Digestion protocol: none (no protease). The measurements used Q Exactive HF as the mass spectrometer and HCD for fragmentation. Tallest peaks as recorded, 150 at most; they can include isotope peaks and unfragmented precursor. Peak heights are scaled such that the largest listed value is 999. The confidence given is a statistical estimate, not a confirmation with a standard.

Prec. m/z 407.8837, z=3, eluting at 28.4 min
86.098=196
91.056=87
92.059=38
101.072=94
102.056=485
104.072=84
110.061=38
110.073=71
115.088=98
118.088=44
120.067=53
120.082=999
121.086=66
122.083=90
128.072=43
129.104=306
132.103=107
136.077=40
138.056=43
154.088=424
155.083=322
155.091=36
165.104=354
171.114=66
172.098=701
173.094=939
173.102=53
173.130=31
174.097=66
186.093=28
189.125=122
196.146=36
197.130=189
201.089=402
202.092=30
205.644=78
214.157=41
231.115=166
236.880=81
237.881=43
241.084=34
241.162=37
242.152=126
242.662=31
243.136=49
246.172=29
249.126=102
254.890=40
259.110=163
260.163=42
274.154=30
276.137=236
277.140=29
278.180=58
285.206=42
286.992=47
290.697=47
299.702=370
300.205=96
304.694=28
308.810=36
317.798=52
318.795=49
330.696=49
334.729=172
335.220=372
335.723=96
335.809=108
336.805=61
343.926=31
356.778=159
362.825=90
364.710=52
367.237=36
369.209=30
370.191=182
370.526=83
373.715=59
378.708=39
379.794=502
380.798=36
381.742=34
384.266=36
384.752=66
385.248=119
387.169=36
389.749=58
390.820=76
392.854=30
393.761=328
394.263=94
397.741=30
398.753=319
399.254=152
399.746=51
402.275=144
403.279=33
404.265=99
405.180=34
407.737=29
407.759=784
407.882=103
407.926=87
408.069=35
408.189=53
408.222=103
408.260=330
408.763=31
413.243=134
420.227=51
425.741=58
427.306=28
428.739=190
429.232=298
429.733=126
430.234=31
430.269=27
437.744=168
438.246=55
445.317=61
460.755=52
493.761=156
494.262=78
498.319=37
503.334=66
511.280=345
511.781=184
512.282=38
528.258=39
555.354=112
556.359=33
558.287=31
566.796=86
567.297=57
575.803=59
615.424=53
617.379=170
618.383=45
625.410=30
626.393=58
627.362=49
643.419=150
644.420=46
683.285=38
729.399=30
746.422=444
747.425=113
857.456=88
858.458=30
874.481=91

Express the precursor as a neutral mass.
(m/z − 1.00728) × 3 = 1220.629 Da.

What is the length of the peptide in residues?
Number of residues: 10.

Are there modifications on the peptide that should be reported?
None to report.

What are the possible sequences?
AEFQENVRKT (99%)

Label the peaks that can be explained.
Imm-Q 101.072 | y1-H2O 102.056 | y1 120.067 | Imm-F 120.082 | Imm-F isotope 121.086 | a2 173.094 | a2 isotope 174.097 | b2 201.089 | b2 isotope 202.092 | y6-H2O^2+ 364.710 | y6^2+ 373.715 | int(EFQ-H2O) 387.169 | y3 404.265 | int(EFQ) 405.180 | precursor^3+ 407.882 | y7-H2O^2+ 428.739 | y7-NH3^2+ 429.232 | y7-NH3^2+ isotope 429.733 | y7-NH3^2+ 2nd isotope 430.234 | y7^2+ 437.744 | y7^2+ isotope 438.246 | int(NVRK) 498.319 | y4 503.334 | y8^2+ 511.280 | y8^2+ isotope 511.781 | y8^2+ 2nd isotope 512.282 | y9-H2O^2+ 566.796 | y9-H2O^2+ isotope 567.297 | y9^2+ 575.803 | y5 617.379 | y5 isotope 618.383 | y6-NH3 729.399 | y6 746.422 | y6 isotope 747.425 | y7-NH3 857.456 | y7-NH3 isotope 858.458 | y7 874.481

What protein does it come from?
Kinetochore protein Spc25 (SPC25, Q9HBM1), residues 195 to 204.